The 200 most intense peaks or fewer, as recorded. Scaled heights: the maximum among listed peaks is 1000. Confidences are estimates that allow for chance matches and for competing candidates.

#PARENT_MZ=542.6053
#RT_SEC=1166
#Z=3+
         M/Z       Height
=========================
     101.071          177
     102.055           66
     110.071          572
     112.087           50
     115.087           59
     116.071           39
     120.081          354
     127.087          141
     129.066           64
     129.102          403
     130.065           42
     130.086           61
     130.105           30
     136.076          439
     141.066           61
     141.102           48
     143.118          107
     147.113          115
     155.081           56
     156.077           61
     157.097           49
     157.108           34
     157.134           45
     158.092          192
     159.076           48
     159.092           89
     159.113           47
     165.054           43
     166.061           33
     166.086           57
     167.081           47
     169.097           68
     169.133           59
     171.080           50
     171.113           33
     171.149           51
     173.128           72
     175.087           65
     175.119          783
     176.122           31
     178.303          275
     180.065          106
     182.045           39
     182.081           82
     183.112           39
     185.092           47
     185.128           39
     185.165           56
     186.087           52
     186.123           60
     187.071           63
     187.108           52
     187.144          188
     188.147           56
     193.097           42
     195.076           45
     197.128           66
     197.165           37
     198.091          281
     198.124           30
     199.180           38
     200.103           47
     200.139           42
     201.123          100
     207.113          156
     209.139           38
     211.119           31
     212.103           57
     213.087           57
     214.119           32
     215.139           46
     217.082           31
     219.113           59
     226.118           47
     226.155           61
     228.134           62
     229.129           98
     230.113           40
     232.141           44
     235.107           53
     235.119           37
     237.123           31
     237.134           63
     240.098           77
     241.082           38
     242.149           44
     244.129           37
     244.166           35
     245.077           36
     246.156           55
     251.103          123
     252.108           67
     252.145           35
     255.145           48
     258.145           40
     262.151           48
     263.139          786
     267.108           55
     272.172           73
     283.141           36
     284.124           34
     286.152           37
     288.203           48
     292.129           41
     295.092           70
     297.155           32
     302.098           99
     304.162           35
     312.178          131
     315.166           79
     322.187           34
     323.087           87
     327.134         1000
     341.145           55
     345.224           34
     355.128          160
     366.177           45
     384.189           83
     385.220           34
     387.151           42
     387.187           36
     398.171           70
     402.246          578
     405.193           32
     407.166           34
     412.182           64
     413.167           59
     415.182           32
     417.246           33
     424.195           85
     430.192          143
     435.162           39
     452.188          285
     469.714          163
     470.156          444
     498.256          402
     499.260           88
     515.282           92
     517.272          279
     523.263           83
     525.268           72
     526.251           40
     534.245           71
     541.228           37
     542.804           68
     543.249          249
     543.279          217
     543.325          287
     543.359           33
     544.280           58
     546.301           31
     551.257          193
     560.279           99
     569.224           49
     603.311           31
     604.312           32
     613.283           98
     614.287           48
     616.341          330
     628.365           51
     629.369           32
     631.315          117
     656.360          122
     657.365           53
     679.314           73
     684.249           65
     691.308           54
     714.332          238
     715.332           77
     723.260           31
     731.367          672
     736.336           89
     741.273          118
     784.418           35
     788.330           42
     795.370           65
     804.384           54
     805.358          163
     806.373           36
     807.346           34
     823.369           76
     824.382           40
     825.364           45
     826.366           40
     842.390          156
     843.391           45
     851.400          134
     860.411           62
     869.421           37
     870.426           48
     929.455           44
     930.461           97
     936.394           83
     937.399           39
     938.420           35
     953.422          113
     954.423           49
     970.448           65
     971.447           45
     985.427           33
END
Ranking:
#1 KGEDLIQQTDWHR (confidence 0.99)
Chemical formula: C70H108N22O23
Theoretical neutral mass: 1624.7958 Da
Backbone bonds with an ion: 10 of 12
From protein: Single-stranded DNA-binding protein, mitochondrial (O3P69_001634, A0AAW0UZR4)
Protein positions: 127-139
Observed mass: 1624.794 Da
Stretches of unproven order: K1-G2
Ions assigned: 263.139 -> b5-H2O++ | 175.119 -> y1 | 110.071 -> immonium H | 498.256 -> y3 | 714.332 -> y5 | 158.092 -> y1-NH3 | 101.071 -> immonium Q | 842.390 -> y6 | 430.192 -> b4 | 312.178 -> y2 | 656.360 -> b6 | 953.422 -> y7-NH3 | 302.098 -> int(GED) | 613.283 -> y4 | 159.092 -> immonium W | 499.260 -> y3 iso1 | 315.166 -> b3 | 715.332 -> y5 iso1 | 525.268 -> b5-H2O | 169.097 -> b2-NH3 | 102.055 -> immonium E | 970.448 -> y7 | 412.182 -> b4-H2O | 186.123 -> b2 | 413.167 -> b4-NH3 | 657.365 -> b6 iso1 | 628.365 -> a6 | 112.087 -> immonium R-NH3 | 954.423 -> y7-NH3 iso1 | 614.287 -> y4 iso1 | 843.391 -> y6 iso1 | 825.364 -> y6-NH3 | 971.447 -> y7 iso1 | 824.382 -> y6-H2O | 526.251 -> b5-NH3 | 826.366 -> y6-NH3 iso1 | 784.418 -> b7 | 157.108 -> y1-H2O | 415.182 -> int(GEDL) | 629.369 -> a6 iso1 | 297.155 -> b3-H2O | 176.122 -> y1 iso1

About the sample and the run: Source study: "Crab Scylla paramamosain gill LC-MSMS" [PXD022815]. Species sampled: Scylla paramamosain. The digesting enzyme was trypsin. The instrument in this experiment was Orbitrap Fusion Lumos; ions were fragmented by HCD.